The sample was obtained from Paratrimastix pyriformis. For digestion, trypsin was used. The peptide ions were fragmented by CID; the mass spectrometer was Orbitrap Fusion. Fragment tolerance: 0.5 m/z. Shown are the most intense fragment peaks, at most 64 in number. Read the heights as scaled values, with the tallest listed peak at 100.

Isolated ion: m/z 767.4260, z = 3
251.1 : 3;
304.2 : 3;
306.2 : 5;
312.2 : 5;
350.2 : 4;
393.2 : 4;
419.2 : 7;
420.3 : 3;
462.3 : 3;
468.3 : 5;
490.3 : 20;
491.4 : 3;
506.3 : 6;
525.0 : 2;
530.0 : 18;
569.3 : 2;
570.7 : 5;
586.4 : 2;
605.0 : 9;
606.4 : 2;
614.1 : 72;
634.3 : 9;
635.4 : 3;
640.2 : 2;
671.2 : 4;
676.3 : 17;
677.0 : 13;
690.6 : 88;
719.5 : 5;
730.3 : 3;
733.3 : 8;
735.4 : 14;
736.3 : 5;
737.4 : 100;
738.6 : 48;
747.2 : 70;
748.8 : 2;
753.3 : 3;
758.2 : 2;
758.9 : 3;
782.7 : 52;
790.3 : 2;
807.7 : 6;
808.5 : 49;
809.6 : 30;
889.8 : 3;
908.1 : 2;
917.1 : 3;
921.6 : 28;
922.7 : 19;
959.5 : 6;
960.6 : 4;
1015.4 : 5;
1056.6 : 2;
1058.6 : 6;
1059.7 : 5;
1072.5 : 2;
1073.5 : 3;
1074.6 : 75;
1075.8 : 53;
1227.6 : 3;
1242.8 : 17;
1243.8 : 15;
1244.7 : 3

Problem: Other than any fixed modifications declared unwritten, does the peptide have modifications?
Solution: Yes, namely a TMT 6/10/11-plex tag on the N-terminus.

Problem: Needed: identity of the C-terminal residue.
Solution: R, that is, arginine.

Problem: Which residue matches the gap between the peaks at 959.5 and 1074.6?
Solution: gap=115.1; residue=aspartate (D); residue mass=115.0

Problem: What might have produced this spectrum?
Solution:
1. [TMT6plex]-YLQEPVDPAHLAPATPVPR 99%

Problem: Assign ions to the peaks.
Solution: 737.4 = y7, 690.6 = b10²⁺, 1074.6 = b7, 614.1 = y12²⁺, 747.2 = b11²⁺, 1075.8 = b7 isotope, 782.7 = b12²⁺, 808.5 = y8, 738.6 = y7 isotope, 809.6 = y8 isotope, 921.6 = y9, 922.7 = y9 isotope, 530.0 = y10²⁺, 1242.8 = b9, 1243.8 = b9 isotope, 735.4 = a4, 634.3 = b3, 605.0 = y12-H2O²⁺, 959.5 = b6, 1058.6 = y10, 506.3 = b2, 468.3 = y4, 719.5 = y7-H2O, 1059.7 = y10 isotope, 393.2 = b1, 960.6 = b6 isotope, 917.1 = b15²⁺, 635.4 = b3 isotope, 1056.6 = b7-H2O, 569.3 = y5, 606.4 = a3